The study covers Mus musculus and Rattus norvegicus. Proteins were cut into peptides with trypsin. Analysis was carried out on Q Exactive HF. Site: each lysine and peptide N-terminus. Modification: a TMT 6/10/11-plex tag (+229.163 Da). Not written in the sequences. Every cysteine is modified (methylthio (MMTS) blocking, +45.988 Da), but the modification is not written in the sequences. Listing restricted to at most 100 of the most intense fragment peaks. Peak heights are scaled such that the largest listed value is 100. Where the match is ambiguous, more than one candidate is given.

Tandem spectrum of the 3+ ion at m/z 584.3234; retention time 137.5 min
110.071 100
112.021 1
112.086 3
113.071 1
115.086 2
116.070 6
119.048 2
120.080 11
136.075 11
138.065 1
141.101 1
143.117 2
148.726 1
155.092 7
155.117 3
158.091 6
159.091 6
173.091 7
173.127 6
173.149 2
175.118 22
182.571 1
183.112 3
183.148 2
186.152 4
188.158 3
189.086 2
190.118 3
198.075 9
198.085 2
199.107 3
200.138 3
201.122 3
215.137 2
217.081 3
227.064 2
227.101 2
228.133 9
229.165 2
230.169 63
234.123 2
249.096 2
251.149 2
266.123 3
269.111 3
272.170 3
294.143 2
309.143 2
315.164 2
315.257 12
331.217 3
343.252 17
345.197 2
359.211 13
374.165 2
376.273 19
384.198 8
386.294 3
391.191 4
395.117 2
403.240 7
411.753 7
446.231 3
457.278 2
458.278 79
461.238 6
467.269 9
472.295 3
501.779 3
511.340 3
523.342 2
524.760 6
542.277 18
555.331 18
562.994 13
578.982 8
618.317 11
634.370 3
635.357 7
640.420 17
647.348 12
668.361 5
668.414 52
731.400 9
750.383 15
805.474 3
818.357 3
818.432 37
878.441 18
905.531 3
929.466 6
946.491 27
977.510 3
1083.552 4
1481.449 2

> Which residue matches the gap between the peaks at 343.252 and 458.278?
Peak-to-peak difference 115.026; matches aspartate (D), residue mass 115.027.

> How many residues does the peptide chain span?
Peptide length = 13 residues.

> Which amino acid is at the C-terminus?
Arginine (R).

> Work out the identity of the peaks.
110.071 is immonium H, 458.278 is b2, 230.169 is cleaved tag, 668.414 is b4, 818.432 is y7, 946.491 is y8, 175.118 is y1, 555.331 is b3, 542.277 is y9^2, 343.252 is b1, 640.420 is a4, 315.257 is a1, 647.348 is y11^2, 618.317 is y5, 731.400 is y6, 467.269 is b6^2, 228.133 is int. LN, 403.240 is b5^2, 158.091 is y1-NH3, 929.466 is y8-NH3, 173.127 is int. SL-CO, 1083.552 is y9, 391.191 is y3, 201.122 is int. SL, 501.779 is b7-H2O^2, 217.081 is int. SE, 112.086 is immonium R-NH3, 266.123 is int. HQ, 805.474 is b5, 200.138 is int. LN-CO, 183.112 is int. SL-H2O, 189.086 is int. SE-CO, 374.165 is y3-NH3, 251.149 is int. LH, 315.164 is int. SLN

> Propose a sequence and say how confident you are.
LDPLHQSLNLSER
Estimated confidence: 99%
Close rivals: nothing close

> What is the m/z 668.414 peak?
m/z 668.414 is due to b4, that is, the first 4 residues (LDPL), charge 1+.

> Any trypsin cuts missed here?
Count: 0.

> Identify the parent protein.
Sentrin-specific protease 7 (Senp7, Q8BUH8, Mus musculus), residues 143 to 155 (not unique: other genes encoding it, 2).